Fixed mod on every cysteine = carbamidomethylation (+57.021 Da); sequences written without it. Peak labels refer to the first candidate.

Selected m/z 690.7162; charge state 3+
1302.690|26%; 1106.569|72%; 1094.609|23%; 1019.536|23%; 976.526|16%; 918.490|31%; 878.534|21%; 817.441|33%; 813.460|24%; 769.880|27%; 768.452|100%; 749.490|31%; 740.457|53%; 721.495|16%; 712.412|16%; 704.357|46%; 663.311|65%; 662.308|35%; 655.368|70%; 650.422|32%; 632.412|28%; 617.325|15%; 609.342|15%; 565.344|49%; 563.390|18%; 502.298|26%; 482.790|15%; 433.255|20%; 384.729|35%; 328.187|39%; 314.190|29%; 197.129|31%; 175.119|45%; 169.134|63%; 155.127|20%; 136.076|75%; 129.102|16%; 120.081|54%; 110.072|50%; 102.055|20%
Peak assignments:
- 175.119: y1 +R
- 502.298: y4 +VLD
- 617.325: y5 +D
- 704.357: y6 +S
- 817.441: y7 +L
- 918.490: y8 +T
- 1019.536: y9 +T
- 1106.569: y10 +S
- 1302.690: y12 +PV
- 655.368: b5
- 328.187: b5 2+
- 768.452: b6 +L
- 384.729: b6 2+
- 433.255: b7 2+ +P
- 482.790: b8 2+ +V
- 740.457: a6
- 169.134: internal-PV-CO
- 197.129: internal-PV
- 110.072: immonium H
- 120.081: immonium F
ID: FRTLHLPVSTTLSDVLDR (confidence 0.99)
Mods: none | Bonds covered: 11 of 17 | Protein match: Dual E2 ubiquitin-conjugating enzyme/E3 ubiquitin-protein ligase BIRC6 (BIRC6, Q9NR09) | Location: 3855-3872 | Measured neutral mass: 2069.127 Da | Stretches of unproven order: F1-H5, V15-D17

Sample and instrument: Biological source: Homo sapiens. HEK293 cells lysed in guanidine hydrochloride or RIPA buffer, digested, methyl-arginine peptides immunoenriched (including monomethyl-arginine), fractionated into 14 fractions; SILAC for knockdown/inhibitor experiments; nano-UPLC on Q Exactive. Recorded for this sample: strain: HEK293; material: cells; method: SILAC labelling; fraction: 06. Protease: trypsin. The technique used to fragment the peptides was HCD.